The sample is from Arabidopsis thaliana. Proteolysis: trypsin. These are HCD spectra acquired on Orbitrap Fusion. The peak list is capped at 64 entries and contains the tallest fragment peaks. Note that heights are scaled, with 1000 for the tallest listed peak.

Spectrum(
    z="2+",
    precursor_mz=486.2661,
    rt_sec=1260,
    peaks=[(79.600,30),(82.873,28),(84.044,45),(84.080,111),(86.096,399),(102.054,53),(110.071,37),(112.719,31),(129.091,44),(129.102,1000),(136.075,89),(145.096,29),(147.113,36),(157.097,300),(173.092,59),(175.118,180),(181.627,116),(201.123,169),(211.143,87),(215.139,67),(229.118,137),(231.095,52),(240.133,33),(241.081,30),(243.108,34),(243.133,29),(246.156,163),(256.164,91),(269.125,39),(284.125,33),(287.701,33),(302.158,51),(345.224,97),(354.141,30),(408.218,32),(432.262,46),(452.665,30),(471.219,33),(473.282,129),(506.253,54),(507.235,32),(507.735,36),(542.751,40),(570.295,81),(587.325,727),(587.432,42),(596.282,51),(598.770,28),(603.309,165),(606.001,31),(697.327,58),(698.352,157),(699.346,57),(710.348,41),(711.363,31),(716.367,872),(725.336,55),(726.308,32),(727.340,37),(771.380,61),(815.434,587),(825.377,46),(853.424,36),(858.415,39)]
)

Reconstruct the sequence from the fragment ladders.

The precursor sits at m/z 486.2661 with charge 2+, so the neutral mass is 970.518 Da.

y ladder as read from the C-terminus, with water plus a proton (19.018) as the base:
y1 175.118: +156.100 = R
y2 246.156: +71.038 = A
y3 345.224: +99.068 = V
y4 473.282: +128.058 = Q
y5 587.325: +114.043 = N
y6 716.367: +129.042 = E
y7 815.434: +99.067 = V
What is left from the last y ion to MH+: 156.09 = a mass that would fit R, or G + V

b ions: N-terminus first, starting mass one proton (1.007):
b ion 157.097: +156.090 = a mass that would fit R, or G + V
b ion 256.164: +99.067 = V

From these steps alone: (156.090 Da)VENQVAR.

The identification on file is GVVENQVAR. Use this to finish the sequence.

156.090 = GV (calculated 156.090)
Total: 970.520 Da calculated, 970.518 Da from the precursor.

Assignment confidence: 99%
Assignments: {"y1": 175.118, "y2": 246.156, "y3": 345.224, "y4": 473.282, "y5": 587.325, "y6": 716.367, "y7": 815.434, "y7^2": 408.218, "b2": 157.097, "b3": 256.164, "y5-NH3": 570.295, "y6-H2O": 698.352, "y6-NH3": 699.346, "a2": 129.102, "internal-VE-CO": 201.123, "internal-VE": 229.118, "internal-NQ": 243.108, "internal-VENQ": 471.219, "Imm-E-H2O": 84.044, "Imm-E": 102.054}